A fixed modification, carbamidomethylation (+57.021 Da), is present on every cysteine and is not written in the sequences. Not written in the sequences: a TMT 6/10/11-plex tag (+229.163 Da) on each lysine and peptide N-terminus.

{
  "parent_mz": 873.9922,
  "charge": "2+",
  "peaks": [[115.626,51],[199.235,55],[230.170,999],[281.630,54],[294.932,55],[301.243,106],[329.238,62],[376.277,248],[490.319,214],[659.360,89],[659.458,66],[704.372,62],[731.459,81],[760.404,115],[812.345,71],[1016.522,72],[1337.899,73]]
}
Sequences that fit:
- VNSETQQQLNK [near certain, 99%]
Modified residues: only the fixed ones; Formula: C68[13C]8H129N19[15N]2O25; Theoretical neutral mass: 1745.9678 Da; Share of listed intensity explained: 80%; Bonds covered: 6 of 10; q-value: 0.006; From protein: Cyclin-dependent kinase 13 (CDK13, Q14004); Residues: 1118-1128
Fragment annotation: 376.28: y1 +K, 490.32: y2 +N, 731.46: y4 +QL, 329.24: b1 +V, 659.36: b4 +NSE, 760.40: b5 +T, 1016.52: b7 +QQ, 301.24: a1, 230.17: tag ion

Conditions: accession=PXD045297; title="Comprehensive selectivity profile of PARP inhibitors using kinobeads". The sample under study is from Homo sapiens. The protease here was trypsin.